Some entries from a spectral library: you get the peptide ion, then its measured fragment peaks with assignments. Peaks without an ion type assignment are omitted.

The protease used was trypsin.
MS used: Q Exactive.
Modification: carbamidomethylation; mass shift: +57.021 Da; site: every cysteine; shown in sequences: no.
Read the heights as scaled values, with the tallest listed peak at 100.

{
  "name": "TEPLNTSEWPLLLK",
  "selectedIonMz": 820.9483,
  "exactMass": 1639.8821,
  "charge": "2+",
  "ms2": [[129.103, 72, "y(1)-H2O"], [130.087, 27, "y(1)-NH3"], [147.113, 74, "y(1)"], [159.092, 50, "Imm-W"], [203.103, 100, "a(2)"], [231.098, 59, "b(2)"], [260.197, 49, "y(2)"], [325.187, 28, "internal-PLN"], [583.418, 69, "y(5)"], [769.497, 60, "y(6)"], [985.573, 27, "y(8)"], [1086.622, 31, "y(9)"], [1200.660, 92, "y(10)"], [1410.796, 16, "y(12)"]]
}
How sure: confident